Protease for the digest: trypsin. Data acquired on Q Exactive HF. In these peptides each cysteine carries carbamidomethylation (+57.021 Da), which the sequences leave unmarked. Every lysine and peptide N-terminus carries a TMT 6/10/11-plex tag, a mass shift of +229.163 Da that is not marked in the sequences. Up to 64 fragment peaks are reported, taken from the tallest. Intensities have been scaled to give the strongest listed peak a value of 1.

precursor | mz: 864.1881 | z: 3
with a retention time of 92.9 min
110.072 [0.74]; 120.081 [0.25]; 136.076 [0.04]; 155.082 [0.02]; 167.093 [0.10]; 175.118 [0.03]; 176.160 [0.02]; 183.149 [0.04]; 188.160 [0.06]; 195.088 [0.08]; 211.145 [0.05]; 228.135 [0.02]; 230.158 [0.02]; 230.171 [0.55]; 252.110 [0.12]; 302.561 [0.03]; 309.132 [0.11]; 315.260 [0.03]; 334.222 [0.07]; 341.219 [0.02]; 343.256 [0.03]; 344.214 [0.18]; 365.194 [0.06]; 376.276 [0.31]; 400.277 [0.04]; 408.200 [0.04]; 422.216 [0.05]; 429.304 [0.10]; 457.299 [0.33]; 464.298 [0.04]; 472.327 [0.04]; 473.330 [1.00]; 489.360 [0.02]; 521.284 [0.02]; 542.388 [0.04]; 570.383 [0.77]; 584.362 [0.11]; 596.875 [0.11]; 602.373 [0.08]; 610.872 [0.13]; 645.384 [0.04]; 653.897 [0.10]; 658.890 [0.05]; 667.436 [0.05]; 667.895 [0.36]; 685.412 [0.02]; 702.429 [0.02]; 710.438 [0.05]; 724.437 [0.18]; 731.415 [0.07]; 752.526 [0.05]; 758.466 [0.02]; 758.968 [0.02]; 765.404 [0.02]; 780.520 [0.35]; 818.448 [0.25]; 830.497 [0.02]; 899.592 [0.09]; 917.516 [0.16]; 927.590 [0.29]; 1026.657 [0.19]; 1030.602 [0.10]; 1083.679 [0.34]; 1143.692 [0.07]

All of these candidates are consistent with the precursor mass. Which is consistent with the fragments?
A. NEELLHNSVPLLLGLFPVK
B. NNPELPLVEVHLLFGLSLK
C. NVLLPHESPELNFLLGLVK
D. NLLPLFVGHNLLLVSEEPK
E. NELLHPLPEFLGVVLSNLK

It's D: NLLPLFVGHNLLLVSEEPK. Count of matched b and y ions: 2 for A, 3 for B, 2 for C, 19 for D and 5 for E.

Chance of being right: 0.99
Explained peaks: 376.28 -> y1+, 473.33 -> y2+, 602.37 -> y3+, 731.42 -> y4+, 818.45 -> y5+, 917.52 -> y6+, 1030.60 -> y7+, 1143.69 -> y8+, 344.21 -> b1+, 457.30 -> b2+, 570.38 -> b3+, 667.44 -> b4+, 780.52 -> b5+, 927.59 -> b6+, 1026.66 -> b7+, 1083.68 -> b8+, 610.87 -> b9++, 667.90 -> b10++, 724.44 -> b11++, 584.36 -> y3-H2O+, 658.89 -> b10-H2O++, 429.30 -> a2+, 542.39 -> a3+, 752.53 -> a5+, 899.59 -> a6+, 167.09 -> int(GH-CO), 183.15 -> int(LP-CO), 195.09 -> int(GH), 211.15 -> int(LP), 228.14 -> int(NL), 252.11 -> int(HN), 309.13 -> int(GHN), 341.22 -> int(NLL), 365.19 -> int(HNL), 408.20 -> int(VGHN), 422.22 -> int(GHNL), 110.07 -> imm H, 120.08 -> imm F, 230.17 -> intact tag